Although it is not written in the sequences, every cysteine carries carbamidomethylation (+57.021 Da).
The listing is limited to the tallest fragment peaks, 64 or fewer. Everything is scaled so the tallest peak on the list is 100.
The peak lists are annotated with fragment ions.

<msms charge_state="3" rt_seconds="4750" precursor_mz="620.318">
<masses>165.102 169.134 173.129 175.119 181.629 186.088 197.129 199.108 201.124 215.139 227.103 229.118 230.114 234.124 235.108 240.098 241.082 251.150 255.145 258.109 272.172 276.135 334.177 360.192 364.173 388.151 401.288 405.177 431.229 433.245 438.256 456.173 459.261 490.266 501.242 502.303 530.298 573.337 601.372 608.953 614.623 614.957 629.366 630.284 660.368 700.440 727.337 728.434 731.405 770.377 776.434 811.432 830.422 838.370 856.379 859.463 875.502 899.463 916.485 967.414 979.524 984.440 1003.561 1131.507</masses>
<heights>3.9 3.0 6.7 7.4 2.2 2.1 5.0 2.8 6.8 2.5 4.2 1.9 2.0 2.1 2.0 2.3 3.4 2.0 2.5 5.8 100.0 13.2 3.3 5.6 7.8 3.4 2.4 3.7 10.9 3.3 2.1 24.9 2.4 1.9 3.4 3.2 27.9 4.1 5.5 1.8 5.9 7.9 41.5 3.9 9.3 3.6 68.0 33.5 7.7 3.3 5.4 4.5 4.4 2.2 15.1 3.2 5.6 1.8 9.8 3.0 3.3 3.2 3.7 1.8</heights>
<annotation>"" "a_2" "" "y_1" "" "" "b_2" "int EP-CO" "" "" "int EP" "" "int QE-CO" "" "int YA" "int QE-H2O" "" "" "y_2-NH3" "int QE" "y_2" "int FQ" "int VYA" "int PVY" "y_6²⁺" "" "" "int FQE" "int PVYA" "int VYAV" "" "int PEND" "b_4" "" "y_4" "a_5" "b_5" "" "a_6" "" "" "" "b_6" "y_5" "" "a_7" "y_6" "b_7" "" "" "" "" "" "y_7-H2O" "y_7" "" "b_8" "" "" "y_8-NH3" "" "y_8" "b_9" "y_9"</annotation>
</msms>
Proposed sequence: VPVYAVVFQEPENDPR
Conf.: confident, 98%
Calculated mass: 1857.9261 Da; Bond coverage: 12 of 15; Species: Cricetulus griseus; Observed mass: 1857.932 Da

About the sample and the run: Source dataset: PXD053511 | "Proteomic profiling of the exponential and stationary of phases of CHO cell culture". Sampled organism(s): Cricetulus griseus. Protein digestion was performed with trypsin. The fragmentation method was HCD, and the measurements were made on Orbitrap Eclipse.